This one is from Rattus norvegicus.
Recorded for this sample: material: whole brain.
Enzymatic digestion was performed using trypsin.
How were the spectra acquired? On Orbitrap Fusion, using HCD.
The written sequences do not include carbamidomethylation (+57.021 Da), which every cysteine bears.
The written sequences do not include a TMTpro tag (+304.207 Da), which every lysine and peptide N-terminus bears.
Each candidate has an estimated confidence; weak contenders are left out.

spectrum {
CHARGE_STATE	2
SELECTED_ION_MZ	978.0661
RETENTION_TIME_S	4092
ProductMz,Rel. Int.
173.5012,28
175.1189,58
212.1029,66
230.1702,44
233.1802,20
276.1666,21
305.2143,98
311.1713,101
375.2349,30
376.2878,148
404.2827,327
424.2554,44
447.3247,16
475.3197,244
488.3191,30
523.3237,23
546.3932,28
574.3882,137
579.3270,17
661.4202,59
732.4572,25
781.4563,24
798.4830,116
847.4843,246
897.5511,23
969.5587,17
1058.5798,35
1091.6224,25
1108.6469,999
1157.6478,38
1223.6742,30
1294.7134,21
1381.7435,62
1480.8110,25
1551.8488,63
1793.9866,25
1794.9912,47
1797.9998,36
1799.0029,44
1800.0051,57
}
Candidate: VAVSADPNVPNVIVTR
Confidence: firm
Modified residues: only the fixed ones
Precursor mass error: +0.2 ppm
Share of listed intensity explained: 91%
Cleavages seen: 12 of 15
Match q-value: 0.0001
Source protein: Rho GDP-dissociation inhibitor 1 (Arhgdia, Q5XI73)
Residues: 59-74
Taxon: Rattus norvegicus
Explained peaks: 175.1189: y1 +R, 276.1666: y2 +T, 375.2349: y3 +V, 488.3191: y4 +I, 798.4830: y7 +PNV, 897.5511: y8 +V, 1108.6469: y10 +PN, 1223.6742: y11 +D, 1294.7134: y12 +A, 1381.7435: y13 +S, 1480.8110: y14 +V, 1551.8488: y15 +A, 404.2827: b1 +V, 475.3197: b2 +A, 574.3882: b3 +V, 661.4202: b4 +S, 732.4572: b5 +A, 847.4843: b6 +D, 1058.5798: b8 +PN, 1157.6478: b9 +V, 781.4563: y7-NH3, 1091.6224: y10-NH3, 376.2878: a1, 447.3247: a2, 546.3932: a3, 969.5587: prec-NH3^2+, 212.1029: internal-PN, 311.1713: internal-PNV, 424.2554: internal-PNVI, 523.3237: internal-PNVIV, 305.2143: intact tag